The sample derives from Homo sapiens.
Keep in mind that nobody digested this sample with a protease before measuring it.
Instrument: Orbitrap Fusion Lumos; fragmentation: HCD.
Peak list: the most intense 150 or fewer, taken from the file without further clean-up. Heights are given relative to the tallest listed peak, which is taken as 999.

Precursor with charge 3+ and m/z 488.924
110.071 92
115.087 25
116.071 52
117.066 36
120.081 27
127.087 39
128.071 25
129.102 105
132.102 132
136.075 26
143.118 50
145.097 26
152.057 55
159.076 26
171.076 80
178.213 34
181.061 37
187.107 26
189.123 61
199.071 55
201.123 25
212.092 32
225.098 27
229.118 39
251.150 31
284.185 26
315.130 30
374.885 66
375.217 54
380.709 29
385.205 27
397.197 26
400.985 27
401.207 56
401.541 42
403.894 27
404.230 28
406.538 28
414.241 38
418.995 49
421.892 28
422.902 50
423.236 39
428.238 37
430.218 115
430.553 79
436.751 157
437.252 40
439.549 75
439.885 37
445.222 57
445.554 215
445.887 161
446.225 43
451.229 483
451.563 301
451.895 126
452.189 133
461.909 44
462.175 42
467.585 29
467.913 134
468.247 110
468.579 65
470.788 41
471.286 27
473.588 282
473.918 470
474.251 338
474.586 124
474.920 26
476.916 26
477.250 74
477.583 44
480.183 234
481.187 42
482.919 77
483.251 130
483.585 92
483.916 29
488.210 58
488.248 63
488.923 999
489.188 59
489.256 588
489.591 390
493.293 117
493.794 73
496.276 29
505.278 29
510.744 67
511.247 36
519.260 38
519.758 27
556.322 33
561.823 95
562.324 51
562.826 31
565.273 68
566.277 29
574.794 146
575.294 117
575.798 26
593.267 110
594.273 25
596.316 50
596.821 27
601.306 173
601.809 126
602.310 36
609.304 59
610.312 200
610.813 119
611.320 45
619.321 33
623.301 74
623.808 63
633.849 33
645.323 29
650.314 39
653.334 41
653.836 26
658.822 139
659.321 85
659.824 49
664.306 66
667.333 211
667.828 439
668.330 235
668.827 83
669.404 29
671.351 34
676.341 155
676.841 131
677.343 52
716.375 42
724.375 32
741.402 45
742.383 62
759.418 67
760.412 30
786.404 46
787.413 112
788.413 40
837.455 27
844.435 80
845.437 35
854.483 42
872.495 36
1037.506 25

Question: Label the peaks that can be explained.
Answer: 110.07 [immonium H]; 132.10 [y(1)]; 171.08 [a(2)]; 181.06 [b(2)-18]; 199.07 [b(2)]; 229.12 [y(2)-17]; 403.89 [y(11)^3+]; 404.23 [y(11)^3+ isotope]; 422.90 [y(12)^3+]; 423.24 [y(12)^3+ isotope]; 428.24 [y(8)-17^2+]; 436.75 [y(8)^2+]; 437.25 [y(8)^2+ isotope]; 452.19 [a(5)]; 462.18 [b(5)-18]; 480.18 [b(5)]; 481.19 [b(5) isotope]; 482.92 [precursor-18^3+]; 483.25 [precursor-17^3+]; 483.59 [precursor-17^3+ isotope]; 483.92 [precursor-17^3+ 2nd isotope]; 488.92 [precursor^3+]; 489.26 [precursor^3+ isotope]; 489.59 [precursor^3+ 2nd isotope]; 493.29 [y(9)^2+]; 493.79 [y(9)^2+ isotope]; 510.74 [b(10)^2+]; 511.25 [b(10)^2+ isotope]; 561.82 [y(10)^2+]; 562.32 [y(10)^2+ isotope]; 562.83 [y(10)^2+ 2nd isotope]; 565.27 [a(6)]; 566.28 [a(6) isotope]; 574.79 [b(11)^2+]; 575.29 [b(11)^2+ isotope]; 575.80 [b(11)^2+ 2nd isotope]; 593.27 [b(6)]; 594.27 [b(6) isotope]; 601.31 [b(12)-18^2+]; 601.81 [b(12)-18^2+ isotope]; 602.31 [b(12)-18^2+ 2nd isotope]; 610.31 [b(12)^2+]; 610.81 [b(12)^2+ isotope]; 611.32 [b(12)^2+ 2nd isotope]; 633.85 [y(12)^2+]; 658.82 [b(13)-17^2+]; 659.32 [b(13)-17^2+ isotope]; 659.82 [b(13)-17^2+ 2nd isotope]; 664.31 [b(7)]; 667.33 [b(13)^2+]; 854.48 [y(8)-18]; 872.50 [y(8)]

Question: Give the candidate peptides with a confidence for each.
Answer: (-17.03)-QSGSHLAAREKANL
Match confidence: confident, 99%